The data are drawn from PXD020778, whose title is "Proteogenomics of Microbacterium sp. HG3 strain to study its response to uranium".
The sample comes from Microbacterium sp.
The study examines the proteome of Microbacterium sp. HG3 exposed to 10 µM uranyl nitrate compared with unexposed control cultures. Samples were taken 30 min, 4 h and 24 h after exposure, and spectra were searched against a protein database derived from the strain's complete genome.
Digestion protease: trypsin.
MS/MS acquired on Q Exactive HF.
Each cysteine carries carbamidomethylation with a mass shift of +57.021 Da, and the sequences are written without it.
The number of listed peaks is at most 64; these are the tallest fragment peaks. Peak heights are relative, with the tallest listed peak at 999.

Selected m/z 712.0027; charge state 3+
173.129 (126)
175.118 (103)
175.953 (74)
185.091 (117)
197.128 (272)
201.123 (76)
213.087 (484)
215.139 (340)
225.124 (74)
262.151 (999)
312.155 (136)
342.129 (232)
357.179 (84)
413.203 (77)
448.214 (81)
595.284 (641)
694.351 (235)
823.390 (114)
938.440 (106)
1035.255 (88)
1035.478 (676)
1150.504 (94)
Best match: EISLNGEQLDPDEVFADSR
Conf.: very high, 99%
PTMs: none | Formula: C90H140N24O36 | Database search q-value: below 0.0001 | Precursor neutral mass: 2132.986 Da
Fragment matches:
173.129 (126) = int(IS-CO)
175.118 (103) = y1
175.953 (74) = ?
185.091 (117) = int(DP-CO)
197.128 (272) = ?
201.123 (76) = int(IS)
213.087 (484) = int(DP)
215.139 (340) = a2
225.124 (74) = b2-H2O
262.151 (999) = y2
312.155 (136) = b3-H2O
342.129 (232) = int(PDE)
357.179 (84) = int(QLD)
413.203 (77) = ?
448.214 (81) = y4
595.284 (641) = y5
694.351 (235) = y6
823.390 (114) = y7
938.440 (106) = ?
1035.255 (88) = ?
1035.478 (676) = y9
1150.504 (94) = y10